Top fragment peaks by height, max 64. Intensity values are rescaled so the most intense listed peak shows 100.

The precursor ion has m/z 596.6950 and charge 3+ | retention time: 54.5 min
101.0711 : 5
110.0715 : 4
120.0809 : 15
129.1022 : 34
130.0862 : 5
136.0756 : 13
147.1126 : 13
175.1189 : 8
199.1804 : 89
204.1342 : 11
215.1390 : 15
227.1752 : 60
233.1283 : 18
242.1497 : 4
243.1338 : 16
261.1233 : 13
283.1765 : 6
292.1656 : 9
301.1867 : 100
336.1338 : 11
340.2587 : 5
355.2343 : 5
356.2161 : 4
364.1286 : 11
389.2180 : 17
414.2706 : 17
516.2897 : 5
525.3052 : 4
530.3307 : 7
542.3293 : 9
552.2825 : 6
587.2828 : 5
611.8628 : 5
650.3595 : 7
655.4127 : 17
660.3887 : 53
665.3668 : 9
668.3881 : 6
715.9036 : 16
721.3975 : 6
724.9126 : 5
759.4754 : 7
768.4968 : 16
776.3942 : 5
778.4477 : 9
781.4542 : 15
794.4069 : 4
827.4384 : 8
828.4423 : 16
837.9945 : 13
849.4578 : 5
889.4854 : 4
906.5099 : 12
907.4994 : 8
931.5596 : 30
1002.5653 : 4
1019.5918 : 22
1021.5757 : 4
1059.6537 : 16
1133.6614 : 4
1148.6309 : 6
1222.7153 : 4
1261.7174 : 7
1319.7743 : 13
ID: ILLEPYKYLLQLPGK
Match confidence: 0.99
Theoretical neutral mass: 1787.0597 Da
Mass error: +1.9 ppm
Matched intensity: 79%
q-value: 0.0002
Taxon: Homo sapiens
Observed mass: 1787.063 Da
Residues whose order the peaks leave open: none
Matched peaks: 147.11 y1, 204.13 y2, 301.19 y3, 414.27 y4, 542.33 y5, 655.41 y6, 768.50 y7, 931.56 y8, 1059.65 y9, 530.33 y9^2+, 1222.72 y10, 611.86 y10^2+, 1319.77 y11, 660.39 y11^2+, 724.91 y12^2+, 781.45 y13^2+, 837.99 y14^2+, 227.18 b2, 340.26 b3, 1133.66 b9, 129.10 y1-H2O, 130.09 y1-NH3, 283.18 y3-H2O, 525.31 y5-NH3, 715.90 y12-H2O^2+, 1002.57 b8-H2O, 199.18 a2, 215.14 internal-LE-CO, 233.13 internal-PY-CO, 242.15 internal-LQ, 243.13 internal-LE, 261.12 internal-PY, 292.17 internal-YK, 355.23 internal-LLQ, 356.22 internal-LLE, 389.22 internal-PYK, 552.28 internal-PYKY, 665.37 internal-PYKYL, 778.45 internal-PYKYLL, 101.07 immonium Q, 136.08 immonium Y

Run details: Taxon: Homo sapiens. Conditions of this sample: material: right atrium biopsy; clinical group: mitral valve regurgitation; fraction: 7. The proteins had been digested by trypsin. Recorded with HCD fragmentation (instrument: Q Exactive).